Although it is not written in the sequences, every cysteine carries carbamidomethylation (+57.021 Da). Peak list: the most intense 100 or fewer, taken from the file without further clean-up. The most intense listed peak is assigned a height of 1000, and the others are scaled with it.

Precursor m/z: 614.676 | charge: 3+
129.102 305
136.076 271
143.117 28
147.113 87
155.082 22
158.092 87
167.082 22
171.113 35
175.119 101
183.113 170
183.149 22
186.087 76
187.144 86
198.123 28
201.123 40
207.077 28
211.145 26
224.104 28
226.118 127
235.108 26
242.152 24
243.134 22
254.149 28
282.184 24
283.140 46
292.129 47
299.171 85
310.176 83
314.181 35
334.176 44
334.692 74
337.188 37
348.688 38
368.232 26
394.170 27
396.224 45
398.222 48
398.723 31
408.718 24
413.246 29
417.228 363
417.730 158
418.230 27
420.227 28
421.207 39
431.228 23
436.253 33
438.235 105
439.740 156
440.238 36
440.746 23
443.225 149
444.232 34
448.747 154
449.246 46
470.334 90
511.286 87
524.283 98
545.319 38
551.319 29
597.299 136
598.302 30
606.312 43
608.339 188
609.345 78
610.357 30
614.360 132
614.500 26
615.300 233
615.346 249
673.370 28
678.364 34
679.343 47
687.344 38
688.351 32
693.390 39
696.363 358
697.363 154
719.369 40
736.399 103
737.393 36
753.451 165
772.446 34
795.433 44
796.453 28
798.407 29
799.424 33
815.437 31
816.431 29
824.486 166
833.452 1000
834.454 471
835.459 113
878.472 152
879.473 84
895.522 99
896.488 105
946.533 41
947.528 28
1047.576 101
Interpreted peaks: 147.113 [y1]; 310.176 [y2]; 438.235 [y3]; 551.319 [y4]; 608.339 [y5]; 736.399 [y6]; 833.452 [y7]; 417.228 [y7(2+)]; 946.533 [y8]; 1047.576 [y9]; 186.087 [b2]; 314.181 [b3]; 443.225 [b4]; 597.299 [b6]; 696.363 [b7]; 348.688 [b7(2+)]; 795.433 [b8]; 398.222 [b8(2+)]; 896.488 [b9]; 448.747 [b9(2+)]; 129.102 [y1-18]; 420.227 [y3-18]; 421.207 [y3-17]; 719.369 [y6-17]; 816.431 [y7-17]; 408.718 [y7-17(2+)]; 679.343 [b7-17]; 878.472 [b9-18]; 439.740 [b9-18(2+)]; 158.092 [a2]; 155.082 [internal PG]; 183.113 [internal VT-18]; 183.149 [internal LP-28]; 198.123 [internal PQ-28]; 201.123 [internal VT]; 211.145 [internal LP]; 226.118 [internal PQ]; 242.152 [internal LQ]; 254.149 [internal PGV]; 283.140 [internal PQG]; 292.129 [internal QY]; 299.171 [internal QGL]; 396.224 [internal LPQG]; 524.283 [internal PQGLQ]; 687.344 [internal PQGLQY]; 136.076 [immonium Y]; 398.723 [b8(2+) isotope]; 417.730 [y7(2+) isotope]; 418.230 [y7(2+) 2nd isotope]; 440.238 [b9-18(2+) isotope]; 444.232 [b4 isotope]; 449.246 [b9(2+) isotope]; 598.302 [b6 isotope]; 609.345 [y5 isotope]; 688.351 [internal PQGLQY isotope]; 697.363 [b7 isotope]; 834.454 [y7 isotope]; 835.459 [y7 2nd isotope]; 879.473 [b9-18 isotope]; 947.528 [y8 isotope]
Assignment: NAKEPGVVTLPQGLQYK
Confidence in the match: 99%
Molecular formula: C83H136N22O25; Calculated monoisotopic mass: 1841.0047 Da; Taxon: Caulobacter vibrioides; Observed mass: 1841.006 Da; Order not fixed by the main ion series: N1-A2, P5-G6
Probable co-eluting peptide: IGYAAGPEPLIK, charge 2, m/z 614.85; its peaks: 171.113 [b2]; 334.176 [b3]; 470.334 [y4]; 753.451 [y7]; 824.486 [y8]; 895.522 [y9]

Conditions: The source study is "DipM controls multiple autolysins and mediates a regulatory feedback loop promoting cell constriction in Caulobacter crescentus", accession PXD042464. The sample was obtained from Caulobacter vibrioides. The sample: strain: NA1000 derivative; material: cells; extract: anti-FLAG co-immunoprecipitation after formaldehyde crosslinking. Proteolysis: trypsin. Measured on Q Exactive Plus (HCD).